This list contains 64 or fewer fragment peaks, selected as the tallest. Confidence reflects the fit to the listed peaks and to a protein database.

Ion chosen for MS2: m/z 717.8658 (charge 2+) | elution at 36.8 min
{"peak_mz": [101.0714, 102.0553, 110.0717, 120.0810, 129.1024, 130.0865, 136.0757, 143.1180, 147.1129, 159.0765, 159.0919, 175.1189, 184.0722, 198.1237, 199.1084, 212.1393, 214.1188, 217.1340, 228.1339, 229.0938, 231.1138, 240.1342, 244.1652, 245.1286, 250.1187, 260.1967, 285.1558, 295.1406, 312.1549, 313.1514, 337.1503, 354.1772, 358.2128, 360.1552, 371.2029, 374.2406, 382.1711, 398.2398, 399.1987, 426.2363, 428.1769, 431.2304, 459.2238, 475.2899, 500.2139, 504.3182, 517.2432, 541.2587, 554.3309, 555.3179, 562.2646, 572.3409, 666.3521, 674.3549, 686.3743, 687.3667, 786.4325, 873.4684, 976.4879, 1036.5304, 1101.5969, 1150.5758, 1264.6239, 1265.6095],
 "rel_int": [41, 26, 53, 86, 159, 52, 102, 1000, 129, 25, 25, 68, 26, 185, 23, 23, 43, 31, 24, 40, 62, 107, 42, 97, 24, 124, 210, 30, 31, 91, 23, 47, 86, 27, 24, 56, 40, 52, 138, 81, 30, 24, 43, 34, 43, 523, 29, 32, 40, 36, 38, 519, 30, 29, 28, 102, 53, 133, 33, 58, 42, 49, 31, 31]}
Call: [Carbamidomethyl]-LNNYSVDPTNIK (90%)
Modified residues: carbamidomethylation on the N-terminus
Mass error: +1.4 ppm
Protein match: ABC transporter domain-containing protein (PTTT1_LOCUS159, A0A8J9TC08)
Location: 60-71
Measured neutral mass: 1433.717 Da
Stretches of unproven order: none
Marked peaks: 129.1024 is y1-H2O | 130.0865 is y1-NH3 | 136.0757 is imm(Y) | 143.1180 is a1 | 147.1129 is y1 | 199.1084 is internal PT | 228.1339 is internal NI | 229.0938 is internal NN | 260.1967 is y2 | 285.1558 is b2 | 295.1406 is internal PTN-H2O | 312.1549 is internal VDP | 313.1514 is internal PTN | 371.2029 is a3 | 374.2406 is y3 | 382.1711 is b3-NH3 | 399.1987 is b3 | 426.2363 is internal PTNI | 428.1769 is internal DPTN | 475.2899 is y4 | 554.3309 is y5-H2O | 555.3179 is y5-NH3 | 562.2646 is b4 | 572.3409 is y5 | 687.3667 is y6 | 786.4325 is y7 | 873.4684 is y8 | 1036.5304 is y9 | 1150.5758 is y10 | 1264.6239 is y11

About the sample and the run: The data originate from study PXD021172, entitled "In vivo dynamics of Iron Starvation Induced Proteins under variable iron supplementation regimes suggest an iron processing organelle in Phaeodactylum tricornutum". Organism(s): Phaeodactylum tricornutum. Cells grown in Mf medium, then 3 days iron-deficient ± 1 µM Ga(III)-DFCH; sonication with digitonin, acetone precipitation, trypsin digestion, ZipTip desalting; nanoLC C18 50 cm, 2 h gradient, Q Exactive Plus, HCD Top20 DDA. The sample: material: cells. The protein sample was treated with trypsin for digestion. The instrument was Q Exactive Plus.